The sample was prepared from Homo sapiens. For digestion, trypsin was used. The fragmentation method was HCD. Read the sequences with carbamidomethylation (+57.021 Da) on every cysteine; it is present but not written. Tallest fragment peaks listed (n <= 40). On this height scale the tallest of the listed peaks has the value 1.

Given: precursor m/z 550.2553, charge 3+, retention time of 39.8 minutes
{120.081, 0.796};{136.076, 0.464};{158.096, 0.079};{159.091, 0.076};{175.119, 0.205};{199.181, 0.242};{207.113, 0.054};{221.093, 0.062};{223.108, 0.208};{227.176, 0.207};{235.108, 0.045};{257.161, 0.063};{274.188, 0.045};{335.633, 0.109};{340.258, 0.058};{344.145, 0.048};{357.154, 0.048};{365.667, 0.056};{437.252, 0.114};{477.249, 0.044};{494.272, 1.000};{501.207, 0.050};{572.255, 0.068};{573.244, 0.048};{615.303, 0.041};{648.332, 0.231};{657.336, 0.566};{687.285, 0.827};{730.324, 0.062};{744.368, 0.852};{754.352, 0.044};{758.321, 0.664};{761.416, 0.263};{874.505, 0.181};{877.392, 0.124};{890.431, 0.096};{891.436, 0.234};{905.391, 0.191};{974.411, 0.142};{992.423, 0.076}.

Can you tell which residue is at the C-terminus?
Arginine, R.

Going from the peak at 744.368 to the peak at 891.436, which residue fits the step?
Taking the difference yields 147.068, in agreement with phenylalanine (F), residue mass 147.068.

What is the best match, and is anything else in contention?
{"WRDNDAFSYGYVR": "very high"}

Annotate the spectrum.
120.081: imm(F); 136.076: imm(Y); 159.091: imm(W); 175.119: y(1); 207.113: int(FS-CO); 221.093: int(YG); 235.108: int(FS); 257.161: y(2)-NH3; 274.188: y(2); 335.633: b(5)-NH3 2+; 344.145: b(5) 2+; 437.252: y(3); 477.249: y(4)-NH3; 494.272: y(4); 501.207: int(RDND); 572.255: b(4); 657.336: y(5); 687.285: b(5); 730.324: a(6); 744.368: y(6); 758.321: b(6); 877.392: a(7); 891.436: y(7); 905.391: b(7); 974.411: b(8)-H2O; 992.423: b(8)

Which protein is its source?
Zinc transporter 7 (SLC30A7, Q8NEW0), residues 90 to 102.